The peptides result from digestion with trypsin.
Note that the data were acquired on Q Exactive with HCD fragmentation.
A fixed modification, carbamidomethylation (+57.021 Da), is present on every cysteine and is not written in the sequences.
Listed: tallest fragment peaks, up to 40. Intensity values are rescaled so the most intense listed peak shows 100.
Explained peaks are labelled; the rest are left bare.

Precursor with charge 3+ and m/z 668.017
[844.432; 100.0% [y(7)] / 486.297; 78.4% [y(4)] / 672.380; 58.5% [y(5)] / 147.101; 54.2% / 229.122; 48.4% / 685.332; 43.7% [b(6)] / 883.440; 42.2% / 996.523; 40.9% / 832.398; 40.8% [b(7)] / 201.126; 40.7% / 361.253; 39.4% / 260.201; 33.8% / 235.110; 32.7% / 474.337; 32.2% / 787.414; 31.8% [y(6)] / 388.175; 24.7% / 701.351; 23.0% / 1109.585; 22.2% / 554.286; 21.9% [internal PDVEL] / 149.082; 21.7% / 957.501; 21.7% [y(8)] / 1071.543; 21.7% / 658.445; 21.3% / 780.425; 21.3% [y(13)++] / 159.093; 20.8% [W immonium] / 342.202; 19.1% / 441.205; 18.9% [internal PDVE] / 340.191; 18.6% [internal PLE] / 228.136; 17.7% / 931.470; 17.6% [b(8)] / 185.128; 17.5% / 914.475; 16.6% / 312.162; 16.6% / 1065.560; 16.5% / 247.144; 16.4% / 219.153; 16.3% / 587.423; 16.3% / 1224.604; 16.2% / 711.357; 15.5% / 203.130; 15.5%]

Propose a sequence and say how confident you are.
  MPDVELFVNLGDWPLEK [99%]

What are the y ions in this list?
y4, y5, y6, y7, y8 and y13.

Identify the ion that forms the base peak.
The ion observed at m/z 844.432 is y(7). It represents the last 7 residues (GDWPLEK), charge 1+.

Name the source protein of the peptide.
Protein O-glucosyltransferase 2 (POGLUT2, Q6UW63), residues 227 to 243.

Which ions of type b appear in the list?
b6, b7 and b8.